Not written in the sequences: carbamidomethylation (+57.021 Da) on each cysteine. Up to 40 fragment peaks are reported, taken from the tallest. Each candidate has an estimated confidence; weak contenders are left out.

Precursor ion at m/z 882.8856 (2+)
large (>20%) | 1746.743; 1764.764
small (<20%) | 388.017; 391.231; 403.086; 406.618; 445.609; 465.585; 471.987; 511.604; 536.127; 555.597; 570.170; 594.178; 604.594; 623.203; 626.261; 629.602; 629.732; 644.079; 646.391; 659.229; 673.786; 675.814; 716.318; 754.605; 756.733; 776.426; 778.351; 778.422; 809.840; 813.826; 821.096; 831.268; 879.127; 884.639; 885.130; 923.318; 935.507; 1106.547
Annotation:
391.231: y3 +PFK
776.426: y6 +EQK
1106.547: y10
659.229: b6
831.268: b8 +GD
809.840: b15++
1764.764: parent
Peptide: EGNDQDGDGTEQKPFK, probable
Modifications: none | Elemental formula: C72H109N21O31 | Bond coverage: 5 of 15 | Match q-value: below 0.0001 | Measured neutral mass: 1763.757 Da | Residues the ladder does not order: E1-D6, G7-D8, G9-T10, E11-K13, P14-F15

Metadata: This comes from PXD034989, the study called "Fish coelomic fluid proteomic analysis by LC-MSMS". Digestion enzyme: trypsin. Instrument | timsTOF Pro.